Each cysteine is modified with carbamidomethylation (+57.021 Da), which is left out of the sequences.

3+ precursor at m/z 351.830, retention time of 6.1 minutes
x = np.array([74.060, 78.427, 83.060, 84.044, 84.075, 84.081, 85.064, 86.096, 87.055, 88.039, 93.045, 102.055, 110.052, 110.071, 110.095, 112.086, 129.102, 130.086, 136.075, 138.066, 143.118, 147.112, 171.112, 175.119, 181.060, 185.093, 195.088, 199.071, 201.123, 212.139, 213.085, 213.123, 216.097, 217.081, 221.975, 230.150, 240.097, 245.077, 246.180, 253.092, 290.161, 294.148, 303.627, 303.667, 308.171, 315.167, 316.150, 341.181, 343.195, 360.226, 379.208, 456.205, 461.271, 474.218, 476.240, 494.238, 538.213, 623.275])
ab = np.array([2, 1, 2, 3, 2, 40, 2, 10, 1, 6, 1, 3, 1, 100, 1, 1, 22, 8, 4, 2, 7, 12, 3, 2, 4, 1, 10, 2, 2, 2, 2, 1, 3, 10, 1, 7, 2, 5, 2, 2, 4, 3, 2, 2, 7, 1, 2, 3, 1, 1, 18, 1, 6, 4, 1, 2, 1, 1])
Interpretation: HGLAHDEM[Oxidation]K (confident, 99%)
Molecular formula: C43H68N14O15S; Theoretical neutral mass: 1052.4709 Da; Share of listed intensity explained: 82%; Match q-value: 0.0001; Protein match: Thyroid hormone receptor-associated protein 3 (THRAP3, Q9Y2W1); Position in protein: 689-697
Fragment assignments: immonium H 110.071; immonium K-17 84.081; y1-18 129.102; b4 379.208; y1 147.112; immonium L/I 86.096; int. DE-28 217.081; b2 195.088; y1-17 130.086; b3 308.171; int. GL-28 143.118; y2-64 230.150; immonium D 88.039; int. DE 245.077; y4-64 474.218; b3-18 290.161; int. GL 171.112; immonium E-18 84.044; y2 294.148; immonium E 102.055; b6^2 316.150; int. HD 253.092; y1^2 74.060; y4 538.213

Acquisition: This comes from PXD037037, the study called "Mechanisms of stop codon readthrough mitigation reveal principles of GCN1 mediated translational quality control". Organisms in this study: Caenorhabditis elegans and Homo sapiens. Protein cleavage by trypsin. The instrument in this experiment was Q Exactive HF; ions were fragmented by HCD.